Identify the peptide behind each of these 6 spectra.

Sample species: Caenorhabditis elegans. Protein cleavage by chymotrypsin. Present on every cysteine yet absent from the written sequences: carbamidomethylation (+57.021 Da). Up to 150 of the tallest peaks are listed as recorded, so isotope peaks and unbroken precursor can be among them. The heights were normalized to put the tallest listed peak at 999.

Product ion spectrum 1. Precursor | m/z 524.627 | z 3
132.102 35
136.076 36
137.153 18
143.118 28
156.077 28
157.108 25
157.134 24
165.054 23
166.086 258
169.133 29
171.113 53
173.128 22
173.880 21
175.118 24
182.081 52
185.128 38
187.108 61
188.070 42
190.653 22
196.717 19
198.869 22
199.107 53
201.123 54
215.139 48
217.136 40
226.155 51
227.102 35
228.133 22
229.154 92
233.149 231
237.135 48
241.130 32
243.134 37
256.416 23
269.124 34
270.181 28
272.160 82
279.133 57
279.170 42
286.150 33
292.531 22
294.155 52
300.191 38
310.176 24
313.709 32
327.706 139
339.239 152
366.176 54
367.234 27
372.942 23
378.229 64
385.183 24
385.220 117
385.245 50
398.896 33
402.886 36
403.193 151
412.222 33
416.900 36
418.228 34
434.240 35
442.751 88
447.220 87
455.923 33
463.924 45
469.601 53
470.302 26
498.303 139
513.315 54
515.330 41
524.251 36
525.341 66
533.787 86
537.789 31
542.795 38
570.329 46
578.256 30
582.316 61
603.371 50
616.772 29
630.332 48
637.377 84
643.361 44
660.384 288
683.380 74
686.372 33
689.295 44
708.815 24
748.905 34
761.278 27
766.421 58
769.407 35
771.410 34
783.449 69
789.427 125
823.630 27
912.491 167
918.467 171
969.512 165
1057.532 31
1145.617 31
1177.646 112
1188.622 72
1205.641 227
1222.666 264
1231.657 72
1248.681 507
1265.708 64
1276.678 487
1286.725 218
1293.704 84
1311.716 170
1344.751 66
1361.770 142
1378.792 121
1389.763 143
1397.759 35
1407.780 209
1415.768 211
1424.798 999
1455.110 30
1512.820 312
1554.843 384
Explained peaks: y1 at 166.086; y2 at 279.170; y6 at 660.384; y7 at 789.427; y8 at 918.467; y9(2+) at 537.789; y11 at 1286.725; y12 at 1415.768; b2 at 286.150; b3 at 385.220; b4 at 498.303; b5(2+) at 327.706; b6 at 783.449; b7 at 912.491; b8 at 969.512; b9(2+) at 533.787; b10 at 1222.666; b11 at 1293.704; y6-NH3 at 643.361; y7-H2O at 771.410; y12-H2O at 1397.759; b2-NH3 at 269.124; b5-NH3 at 637.377; b6-NH3 at 766.421; b10-NH3 at 1205.641; b11-NH3 at 1276.678; b12-NH3 at 1389.763; a11 at 1265.708
Hits:
#1 REVLREEGPRALF	confident
Bond coverage: 12 of 12
Organism: Caenorhabditis elegans
Observed mass: 1570.859 Da
Order not shown by the fragments: none

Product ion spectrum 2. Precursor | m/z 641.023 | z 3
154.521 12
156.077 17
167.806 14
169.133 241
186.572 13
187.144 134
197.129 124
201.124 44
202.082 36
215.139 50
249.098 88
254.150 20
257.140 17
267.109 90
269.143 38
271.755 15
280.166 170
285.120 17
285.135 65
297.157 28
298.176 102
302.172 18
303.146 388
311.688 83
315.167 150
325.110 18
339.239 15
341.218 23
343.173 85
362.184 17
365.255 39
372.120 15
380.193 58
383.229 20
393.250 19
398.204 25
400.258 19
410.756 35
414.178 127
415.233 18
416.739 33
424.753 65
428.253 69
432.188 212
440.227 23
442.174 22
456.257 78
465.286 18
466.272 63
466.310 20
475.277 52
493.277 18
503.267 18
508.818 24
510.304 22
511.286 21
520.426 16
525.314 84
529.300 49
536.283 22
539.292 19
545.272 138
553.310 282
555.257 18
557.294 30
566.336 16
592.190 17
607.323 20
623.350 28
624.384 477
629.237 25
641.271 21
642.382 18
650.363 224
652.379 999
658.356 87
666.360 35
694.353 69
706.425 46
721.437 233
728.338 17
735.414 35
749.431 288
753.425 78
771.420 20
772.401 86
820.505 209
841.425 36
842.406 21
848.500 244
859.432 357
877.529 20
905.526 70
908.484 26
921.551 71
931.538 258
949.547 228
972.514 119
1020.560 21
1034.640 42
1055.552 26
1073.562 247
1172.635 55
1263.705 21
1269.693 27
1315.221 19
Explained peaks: y2 at 303.146; y3 at 432.188; y4 at 545.272; y5 at 658.356; y6 at 772.401; y7 at 859.432; y8 at 972.514; y9 at 1073.562; y10 at 1172.635; y11 at 1269.693; b3 at 343.173; b4 at 456.257; b5 at 553.310; b6 at 652.379; b7 at 749.431; b8 at 848.500; b8(2+) at 424.753; b9 at 949.547; b9(2+) at 475.277; b12 at 1263.705; y2-H2O at 285.135; y3-H2O at 414.178; y7-H2O at 841.425; y7-NH3 at 842.406; y9-H2O at 1055.552; b5-NH3 at 536.283; b9-H2O at 931.538; b9-H2O(2+) at 466.272; b11-H2O(2+) at 566.336; b12-H2O(2+) at 623.350; a5 at 525.314; a6 at 624.384; a7 at 721.437; a8 at 820.505; a9 at 921.551; PV-CO internal at 169.133; TI-CO internal at 187.144; PV internal at 197.129; VT internal at 201.124; SN internal at 202.082; TI internal at 215.139; EH-H2O internal at 249.098; EH internal at 267.109; PVT-H2O internal at 280.166; ISN-H2O internal at 297.157; PVT internal at 298.176; TIS internal at 302.172; ISN internal at 315.167; NLI internal at 341.218; IEH-H2O internal at 362.184; IEH internal at 380.193; PVPV internal at 393.250; ISNL internal at 428.253; LIEH internal at 493.277
Hits:
#1 GERLPVPVTISNLIEHF	confident
Bond coverage: 13 of 16
Organism: Caenorhabditis elegans
Observed mass: 1920.047 Da
Order not shown by the fragments: G1-R3, H16-F17

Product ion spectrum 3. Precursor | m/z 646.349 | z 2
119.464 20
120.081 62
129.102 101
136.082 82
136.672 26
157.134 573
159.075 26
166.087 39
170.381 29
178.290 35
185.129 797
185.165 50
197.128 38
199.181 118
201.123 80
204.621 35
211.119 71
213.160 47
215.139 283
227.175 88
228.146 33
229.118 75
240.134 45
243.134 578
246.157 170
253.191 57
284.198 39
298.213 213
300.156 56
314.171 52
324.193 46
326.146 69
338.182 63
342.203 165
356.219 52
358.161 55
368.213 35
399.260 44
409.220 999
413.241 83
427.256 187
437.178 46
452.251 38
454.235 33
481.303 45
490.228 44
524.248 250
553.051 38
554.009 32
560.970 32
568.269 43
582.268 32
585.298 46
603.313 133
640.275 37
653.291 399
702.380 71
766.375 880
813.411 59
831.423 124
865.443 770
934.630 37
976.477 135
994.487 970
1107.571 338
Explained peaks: y2 at 338.182; y3 at 409.220; y4 at 524.248; y5 at 653.291; y6 at 766.375; y7 at 865.443; y8 at 994.487; y9 at 1107.571; b2 at 185.129; b3 at 298.213; b4 at 427.256; y8-H2O at 976.477; a2 at 157.134; a4 at 399.260; VI-CO internal at 185.165; LI-CO internal at 199.181; EV-CO internal at 201.123; VI internal at 213.160; IE-CO internal at 215.139; LI internal at 227.175; AR internal at 228.146; EV internal at 229.118; IE internal at 243.134; IEV-H2O internal at 324.193; IEV internal at 342.203; LIE internal at 356.219; IED internal at 358.161
Hits:
#1 ALIEVIEDARY	confident
Bond coverage: 8 of 10
Organism: Caenorhabditis elegans
Observed mass: 1290.683 Da
Order not shown by the fragments: A1-L2, R10-Y11

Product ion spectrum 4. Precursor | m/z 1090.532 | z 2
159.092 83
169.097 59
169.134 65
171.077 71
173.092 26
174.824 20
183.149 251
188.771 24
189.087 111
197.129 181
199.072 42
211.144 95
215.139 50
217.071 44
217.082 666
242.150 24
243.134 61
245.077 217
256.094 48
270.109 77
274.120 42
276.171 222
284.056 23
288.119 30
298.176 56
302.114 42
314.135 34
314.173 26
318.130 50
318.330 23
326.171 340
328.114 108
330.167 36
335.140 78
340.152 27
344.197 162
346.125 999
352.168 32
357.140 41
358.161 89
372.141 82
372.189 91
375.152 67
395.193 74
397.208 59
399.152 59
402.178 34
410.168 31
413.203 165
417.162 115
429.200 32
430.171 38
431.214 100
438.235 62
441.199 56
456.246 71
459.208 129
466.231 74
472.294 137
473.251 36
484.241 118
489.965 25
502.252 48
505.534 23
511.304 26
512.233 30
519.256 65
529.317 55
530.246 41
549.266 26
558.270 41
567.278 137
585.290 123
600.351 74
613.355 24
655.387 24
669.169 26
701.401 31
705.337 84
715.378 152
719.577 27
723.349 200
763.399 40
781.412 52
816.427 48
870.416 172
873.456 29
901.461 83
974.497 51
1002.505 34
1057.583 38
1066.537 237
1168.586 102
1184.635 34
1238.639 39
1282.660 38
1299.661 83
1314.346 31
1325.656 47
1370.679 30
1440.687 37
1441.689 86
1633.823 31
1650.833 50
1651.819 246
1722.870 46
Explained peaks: y2 at 352.168; y6 at 723.349; y7 at 870.416; y9 at 1066.537; y11 at 1238.639; y12 at 1325.656; y13 at 1440.687; y15 at 1650.833; b2 at 217.082; b3 at 346.125; b4 at 459.208; b5 at 530.246; y6-H2O at 705.337; b2-H2O at 199.072; b3-H2O at 328.114; b4-H2O at 441.199; b5-H2O at 512.233; a2 at 189.087; a3 at 318.130; a4 at 431.214; a5 at 502.252; TPV internal at 298.176; EIA internal at 314.173; PID internal at 326.171; DEI-H2O internal at 340.152; PVF internal at 344.197; DEI internal at 358.161; KGAD internal at 372.189; DSAT internal at 375.152; APID internal at 397.208; PIDS internal at 413.203; DEIA internal at 429.200; GADW internal at 430.171; PVFK internal at 472.294; PIDSA internal at 484.241; PVFKG internal at 529.317; PIDSAT internal at 585.290; PVFKGA internal at 600.351; immonium W at 159.092
Hits:
#1 TDEIAPIDSATPVFKGADWF	confident
Bond coverage: 11 of 19
Organism: Caenorhabditis elegans
Observed mass: 2179.049 Da
Order not shown by the fragments: T1-D2, P6-I7, A10-T11, P12-V13, K15-D18, W19-F20

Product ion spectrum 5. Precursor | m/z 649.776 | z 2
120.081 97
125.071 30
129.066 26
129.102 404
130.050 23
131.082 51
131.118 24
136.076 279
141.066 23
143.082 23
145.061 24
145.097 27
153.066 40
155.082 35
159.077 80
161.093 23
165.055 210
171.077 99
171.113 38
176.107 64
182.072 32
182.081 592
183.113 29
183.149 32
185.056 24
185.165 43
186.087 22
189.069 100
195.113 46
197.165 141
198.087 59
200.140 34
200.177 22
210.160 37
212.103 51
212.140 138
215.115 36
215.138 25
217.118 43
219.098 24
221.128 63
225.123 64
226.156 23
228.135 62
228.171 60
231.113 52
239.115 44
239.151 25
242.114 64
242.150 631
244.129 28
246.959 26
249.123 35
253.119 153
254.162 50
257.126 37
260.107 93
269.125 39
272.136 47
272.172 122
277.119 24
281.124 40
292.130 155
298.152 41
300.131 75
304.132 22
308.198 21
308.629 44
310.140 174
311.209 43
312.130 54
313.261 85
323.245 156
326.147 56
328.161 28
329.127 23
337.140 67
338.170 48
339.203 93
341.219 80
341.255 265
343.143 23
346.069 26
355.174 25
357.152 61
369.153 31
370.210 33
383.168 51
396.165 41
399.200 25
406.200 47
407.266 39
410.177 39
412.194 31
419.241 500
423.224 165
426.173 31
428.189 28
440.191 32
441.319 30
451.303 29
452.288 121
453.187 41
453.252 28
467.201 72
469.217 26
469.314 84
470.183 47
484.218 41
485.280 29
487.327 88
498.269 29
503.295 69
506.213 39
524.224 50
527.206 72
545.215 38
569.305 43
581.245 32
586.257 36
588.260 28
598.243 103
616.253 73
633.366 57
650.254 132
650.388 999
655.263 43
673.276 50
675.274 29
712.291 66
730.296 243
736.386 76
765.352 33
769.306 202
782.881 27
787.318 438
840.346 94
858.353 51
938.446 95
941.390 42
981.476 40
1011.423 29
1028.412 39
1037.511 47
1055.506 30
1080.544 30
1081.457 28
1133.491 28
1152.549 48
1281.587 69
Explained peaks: y1 at 182.081; y2 at 253.119; b2 at 189.069; b3 at 260.107; b8 at 545.215; b9 at 616.253; b10 at 673.276; b11 at 730.296; b12 at 787.318; b13 at 858.353; b7-H2O at 470.183; b8-H2O at 527.206; b9-H2O at 598.243; b10-H2O at 655.263; b11-H2O at 712.291; b12-H2O at 769.306; b13-H2O at 840.346; b14-H2O at 941.390; a9 at 588.260; GAG internal at 186.087; immonium Y at 136.076
Hits:
#1 MGAGGGGGAGGGATSAY	confident
Bond coverage: 10 of 16
Observed mass: 1297.537 Da
Order not shown by the fragments: M1-G2, T14-S15

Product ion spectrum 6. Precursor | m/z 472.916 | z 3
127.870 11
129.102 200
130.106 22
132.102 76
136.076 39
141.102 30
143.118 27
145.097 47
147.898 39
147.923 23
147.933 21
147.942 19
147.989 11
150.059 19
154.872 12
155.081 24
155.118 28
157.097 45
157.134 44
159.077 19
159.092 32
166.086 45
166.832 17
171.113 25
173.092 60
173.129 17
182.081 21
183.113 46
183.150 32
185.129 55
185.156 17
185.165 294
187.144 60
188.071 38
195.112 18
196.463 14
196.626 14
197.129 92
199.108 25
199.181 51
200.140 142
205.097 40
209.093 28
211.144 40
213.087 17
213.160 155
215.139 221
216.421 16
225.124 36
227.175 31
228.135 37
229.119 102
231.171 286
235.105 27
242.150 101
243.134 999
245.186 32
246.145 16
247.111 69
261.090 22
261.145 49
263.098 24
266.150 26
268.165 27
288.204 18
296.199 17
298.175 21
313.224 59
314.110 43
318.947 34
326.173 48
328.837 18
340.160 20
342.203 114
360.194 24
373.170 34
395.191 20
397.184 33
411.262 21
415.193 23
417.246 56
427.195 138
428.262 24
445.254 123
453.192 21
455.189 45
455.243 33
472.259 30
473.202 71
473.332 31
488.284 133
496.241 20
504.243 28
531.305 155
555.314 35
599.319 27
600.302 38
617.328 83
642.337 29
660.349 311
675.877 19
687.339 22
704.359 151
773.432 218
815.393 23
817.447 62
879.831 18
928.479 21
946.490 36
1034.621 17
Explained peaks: y1 at 132.102; y2 at 288.204; y3 at 417.246; y4 at 488.284; y5 at 617.328; y6 at 704.359; y7 at 817.447; y8 at 946.490; b2 at 228.135; b5 at 600.302; y5-H2O at 599.319; y6-NH3 at 687.339; y8-H2O at 928.479; a2 at 200.140
Hits:
#1 NIDKEISEAERL	fairly confident
Bond coverage: 9 of 11
Organism: Caenorhabditis elegans
Observed mass: 1415.726 Da
Order not shown by the fragments: N1-I2, D3-K4